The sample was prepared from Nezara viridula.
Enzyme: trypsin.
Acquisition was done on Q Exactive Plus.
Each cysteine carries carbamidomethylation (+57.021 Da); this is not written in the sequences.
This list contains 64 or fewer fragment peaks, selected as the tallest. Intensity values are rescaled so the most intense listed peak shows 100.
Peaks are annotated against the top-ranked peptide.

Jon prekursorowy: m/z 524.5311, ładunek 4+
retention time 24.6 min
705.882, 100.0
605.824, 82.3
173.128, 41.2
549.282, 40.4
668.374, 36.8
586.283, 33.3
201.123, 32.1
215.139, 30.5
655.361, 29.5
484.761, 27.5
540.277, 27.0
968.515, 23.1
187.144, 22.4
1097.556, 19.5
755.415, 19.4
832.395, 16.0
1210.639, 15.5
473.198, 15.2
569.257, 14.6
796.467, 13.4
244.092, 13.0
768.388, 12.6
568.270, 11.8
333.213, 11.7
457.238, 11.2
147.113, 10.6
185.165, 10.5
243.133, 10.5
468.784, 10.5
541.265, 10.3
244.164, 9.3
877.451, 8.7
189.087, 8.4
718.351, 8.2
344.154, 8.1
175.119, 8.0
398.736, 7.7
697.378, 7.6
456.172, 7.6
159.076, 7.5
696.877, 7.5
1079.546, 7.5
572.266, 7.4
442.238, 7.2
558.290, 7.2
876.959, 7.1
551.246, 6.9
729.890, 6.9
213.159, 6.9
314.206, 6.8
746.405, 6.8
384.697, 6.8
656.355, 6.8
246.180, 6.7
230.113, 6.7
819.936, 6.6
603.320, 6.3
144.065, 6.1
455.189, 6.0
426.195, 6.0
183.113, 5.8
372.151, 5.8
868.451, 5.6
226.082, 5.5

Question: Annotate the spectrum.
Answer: y1 +K (147.113); y2 +V (246.180); y3 +S (333.213); y6 +PTH (668.374); y7 +K (796.467); y7++ (398.736); y9 +GD (968.515); y9++ (484.761); y10 +E (1097.556); y10++ (549.282); y11 +L (1210.639); y11++ (605.824); y12++ +V (655.361); y13++ +T (705.882); y14++ +V (755.415); y15++ +E (819.936); y16++ +N (876.959); b2 +IT (215.139); b5 +GAN (457.238); b6 +E (586.283); y10-H2O (1079.546); y10-H2O++ (540.277); y13-H2O++ (696.877); y14-H2O++ (746.405); b6-H2O (568.270); b6-NH3 (569.257); b8-H2O (768.388); a2 (187.144); a3 (244.164); a6 (558.290); int. TG (159.076); int. VT-CO (173.128); int. VT-H2O (183.113); int. VL-CO (185.165); int. VT (201.123); int. VL (213.159); int. NE-H2O (226.082); int. TGA (230.113); int. LE (243.133); int. NE (244.092); int. TVL (314.206); int. TGAN (344.154); int. GANE (372.151); y13-H2O++ M+1 (697.378)

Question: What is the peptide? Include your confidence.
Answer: {"ITGANEVTVLEGDKPTHSVK": "99%"}

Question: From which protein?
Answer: Dihydrolipoyl dehydrogenase (NEZAVI_LOCUS5887, A0A9P0H571), residues 159 to 178.

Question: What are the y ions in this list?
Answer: y1, y2, y3, y6, y7, y9, y10, y11, y12, y13, y14, y15 and y16.

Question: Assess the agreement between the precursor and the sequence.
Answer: The error is -0.2 ppm, given a calculated m/z of 524.5312.